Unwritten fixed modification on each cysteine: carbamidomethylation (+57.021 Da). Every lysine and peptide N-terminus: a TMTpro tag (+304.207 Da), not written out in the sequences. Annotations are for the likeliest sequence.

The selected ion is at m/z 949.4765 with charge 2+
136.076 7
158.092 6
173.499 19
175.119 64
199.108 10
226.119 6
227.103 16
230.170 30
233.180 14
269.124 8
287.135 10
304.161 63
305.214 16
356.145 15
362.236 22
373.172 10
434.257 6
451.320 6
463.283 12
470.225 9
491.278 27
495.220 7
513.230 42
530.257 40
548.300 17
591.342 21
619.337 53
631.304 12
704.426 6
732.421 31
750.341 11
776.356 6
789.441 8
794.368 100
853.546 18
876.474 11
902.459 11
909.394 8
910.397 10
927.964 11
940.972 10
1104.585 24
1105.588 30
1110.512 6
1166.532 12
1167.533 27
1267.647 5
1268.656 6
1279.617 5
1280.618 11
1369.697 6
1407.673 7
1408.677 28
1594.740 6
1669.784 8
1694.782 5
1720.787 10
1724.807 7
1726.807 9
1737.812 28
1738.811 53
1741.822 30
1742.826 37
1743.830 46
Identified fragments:
175.119  y1 +R
304.161  y2 +E
530.257  y4 +PE
631.304  y5 +T
794.368  y6 +Y
909.394  y7 +D
1166.532  y10 +GSL
1279.617  y11 +I
1407.673  y13 +GA
362.236  b1 +G
491.278  b2 +E
548.300  b3 +G
619.337  b4 +A
732.421  b5 +I
789.441  b6 +G
876.474  b7 +S
1104.585  b9 +LD
1267.647  b10 +Y
158.092  y1-NH3
287.135  y2-NH3
513.230  y4-NH3
776.356  y6-H2O
463.283  a2
591.342  a4
704.426  a5
940.972  parent-NH3²⁺
199.108  internal-TP
227.103  internal-PE
356.145  internal-PEE
373.172  internal-GSLD
136.076  Y immonium
305.214  cleaved tag
1105.588  b9 M+1
1268.656  b10 M+1
Hits:
1. GEGAIGSLDYTPEER (confidence 99%)
Elemental formula: C75[13C]7H129N19[15N]2O30; Matched intensity: 60%; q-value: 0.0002; Protein's organism: Rattus norvegicus; Observed mass: 1896.938 Da; Order not fixed by the main ion series: P12-E13

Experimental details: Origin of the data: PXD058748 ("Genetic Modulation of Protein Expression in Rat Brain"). The specimen is from Rattus norvegicus. Digest: trypsin. Acquired on Orbitrap Fusion with HCD.